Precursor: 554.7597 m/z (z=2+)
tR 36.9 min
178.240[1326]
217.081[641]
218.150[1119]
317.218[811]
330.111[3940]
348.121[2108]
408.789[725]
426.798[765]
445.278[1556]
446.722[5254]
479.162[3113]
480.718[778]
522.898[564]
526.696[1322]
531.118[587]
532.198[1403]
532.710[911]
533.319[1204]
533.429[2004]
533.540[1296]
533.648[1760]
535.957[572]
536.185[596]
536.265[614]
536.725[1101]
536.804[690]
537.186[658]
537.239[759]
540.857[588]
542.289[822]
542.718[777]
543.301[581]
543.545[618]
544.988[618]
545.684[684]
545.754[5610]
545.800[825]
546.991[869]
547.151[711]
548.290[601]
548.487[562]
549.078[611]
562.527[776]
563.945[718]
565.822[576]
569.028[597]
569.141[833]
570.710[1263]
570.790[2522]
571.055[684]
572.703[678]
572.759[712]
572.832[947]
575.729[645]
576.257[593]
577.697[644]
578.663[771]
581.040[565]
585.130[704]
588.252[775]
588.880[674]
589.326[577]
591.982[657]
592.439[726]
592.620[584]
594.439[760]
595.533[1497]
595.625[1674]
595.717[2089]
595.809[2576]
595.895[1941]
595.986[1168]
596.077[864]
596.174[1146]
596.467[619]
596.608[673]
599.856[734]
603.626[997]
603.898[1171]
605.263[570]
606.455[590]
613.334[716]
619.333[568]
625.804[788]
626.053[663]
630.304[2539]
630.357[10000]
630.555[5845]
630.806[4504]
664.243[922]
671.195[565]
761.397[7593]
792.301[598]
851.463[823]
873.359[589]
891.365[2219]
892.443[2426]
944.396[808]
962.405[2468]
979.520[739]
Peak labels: 218.150 y2 +AK | 317.218 y3 +V | 445.278 y4 +Q | 630.357 y6 +GQ | 761.397 y7 +M | 892.443 y8 +M | 446.722 y8(2+) | 217.081 b2 +DT | 348.121 b3 +M | 479.162 b4 +M | 536.185 b5 +G | 664.243 b6 +Q | 792.301 b7 +Q | 891.365 b8 +V | 962.405 b9 +A | 613.334 y6-NH3 | 330.111 b3-H2O | 873.359 b8-H2O | 944.396 b9-H2O | 545.754 prec-H2O(2+)
Leading candidate: DTMMGQQVAK, 99%
Formula: C44H77N13O16S2
Theoretical neutral mass: 1107.5053 Da
Bond coverage: 8 of 9
Protein: Prostaglandin reductase 1 (PTGR1, Q14914)
Organism: Homo sapiens
Neutral mass: 1107.505 Da

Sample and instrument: The sample originates from Homo sapiens. Digestion enzyme: none used. Fragment spectra were generated by CID and measured on LTQ Orbitrap.